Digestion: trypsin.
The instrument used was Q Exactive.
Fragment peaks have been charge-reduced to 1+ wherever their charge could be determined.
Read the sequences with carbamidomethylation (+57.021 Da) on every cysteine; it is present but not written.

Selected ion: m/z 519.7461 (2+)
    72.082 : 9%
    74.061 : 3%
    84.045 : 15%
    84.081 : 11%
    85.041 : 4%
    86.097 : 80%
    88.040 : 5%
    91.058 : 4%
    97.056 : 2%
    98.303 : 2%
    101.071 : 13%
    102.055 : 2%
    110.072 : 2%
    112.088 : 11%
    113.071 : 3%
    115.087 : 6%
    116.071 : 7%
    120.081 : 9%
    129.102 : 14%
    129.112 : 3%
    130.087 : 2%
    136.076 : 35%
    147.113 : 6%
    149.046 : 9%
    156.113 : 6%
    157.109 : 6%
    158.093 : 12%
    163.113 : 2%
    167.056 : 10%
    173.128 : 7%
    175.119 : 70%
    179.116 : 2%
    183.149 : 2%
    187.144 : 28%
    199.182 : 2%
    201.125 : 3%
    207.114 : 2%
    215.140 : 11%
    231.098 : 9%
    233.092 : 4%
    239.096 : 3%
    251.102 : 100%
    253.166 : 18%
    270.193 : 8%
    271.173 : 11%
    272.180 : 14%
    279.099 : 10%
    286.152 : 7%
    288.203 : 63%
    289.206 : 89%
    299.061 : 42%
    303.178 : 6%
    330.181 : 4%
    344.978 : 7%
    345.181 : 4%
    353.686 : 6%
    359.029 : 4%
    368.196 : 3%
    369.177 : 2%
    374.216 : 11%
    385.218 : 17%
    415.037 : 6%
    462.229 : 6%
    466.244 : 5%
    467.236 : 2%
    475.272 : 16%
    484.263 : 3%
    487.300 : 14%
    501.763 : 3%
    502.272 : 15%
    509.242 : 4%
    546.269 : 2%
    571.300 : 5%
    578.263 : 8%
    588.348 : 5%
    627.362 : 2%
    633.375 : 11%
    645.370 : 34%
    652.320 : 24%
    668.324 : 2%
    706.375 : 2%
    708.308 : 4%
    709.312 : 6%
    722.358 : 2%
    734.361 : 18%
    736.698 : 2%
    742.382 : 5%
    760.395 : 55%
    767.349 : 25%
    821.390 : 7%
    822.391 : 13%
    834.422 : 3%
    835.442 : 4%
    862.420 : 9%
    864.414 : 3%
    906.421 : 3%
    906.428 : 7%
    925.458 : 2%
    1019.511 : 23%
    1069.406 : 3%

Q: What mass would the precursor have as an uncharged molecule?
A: The expression (m/z − 1.00728) × 2 evaluates to 1037.478 Da.

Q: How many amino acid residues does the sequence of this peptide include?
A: The peptide is 9 residues long.

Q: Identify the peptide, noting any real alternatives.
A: DYDGTLAQR
How sure: almost certain

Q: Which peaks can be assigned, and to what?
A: 175.12 y1; 303.18 y2; 374.22 y3; 487.30 y4; 588.35 y5; 645.37 y6; 760.40 y7; 462.23 y8++; 279.10 b2; 157.11 y1-H2O; 158.09 y1-NH3; 286.15 y2-NH3; 627.36 y6-H2O; 742.38 y7-H2O; 906.43 y8-NH3; 88.04 a1; 251.10 a2; 74.06 imm T; 84.05 imm Q-NH3; 86.10 imm L/I; 101.07 imm Q; 112.09 imm R-NH3; 129.11 imm R; 136.08 imm Y

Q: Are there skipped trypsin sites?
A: Missed cleavages: none.

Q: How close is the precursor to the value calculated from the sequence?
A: The theoretical m/z is 519.7462, which gives an error of -0.1 ppm.

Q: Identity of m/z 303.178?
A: The peak at m/z 303.178 belongs to y2, i.e. the last 2 residues (QR), charge 1+.